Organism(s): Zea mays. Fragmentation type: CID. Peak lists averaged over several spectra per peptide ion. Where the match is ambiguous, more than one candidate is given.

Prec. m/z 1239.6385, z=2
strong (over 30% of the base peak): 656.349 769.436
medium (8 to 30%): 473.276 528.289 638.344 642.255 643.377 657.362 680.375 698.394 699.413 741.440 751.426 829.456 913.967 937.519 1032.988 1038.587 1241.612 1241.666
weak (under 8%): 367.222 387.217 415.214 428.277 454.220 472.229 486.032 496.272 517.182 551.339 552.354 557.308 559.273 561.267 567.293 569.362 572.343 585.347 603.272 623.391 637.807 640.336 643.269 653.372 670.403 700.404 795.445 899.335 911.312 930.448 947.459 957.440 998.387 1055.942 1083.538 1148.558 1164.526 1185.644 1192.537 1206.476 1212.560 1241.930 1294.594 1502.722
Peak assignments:
* 473.28 = y4
* 572.34 = y5 +V
* 643.38 = y6 +A
* 829.46 = y8 +GE
* 947.46 = y18^2
* 415.21 = b4
* 528.29 = b5 +L
* 698.39 = b7 +GL
* 769.44 = b8 +A
* 937.52 = b10 +PA
* 1038.59 = b11 +T
* 1185.64 = b12 +F
* 1502.72 = b15 +ADM
* 567.29 = b6-18
* 680.38 = b7-18
* 751.43 = b8-18
* 387.22 = a4
* 670.40 = a7
* 741.44 = a8
* 603.27 = internal PATFAD
Possible identities:
1. IAETLGLAPATFADMFGEAVQAVR (confidence 0.99)
Modified residues: none
Chemical formula: C111H176N28O34S
Cleavages seen: 13 of 23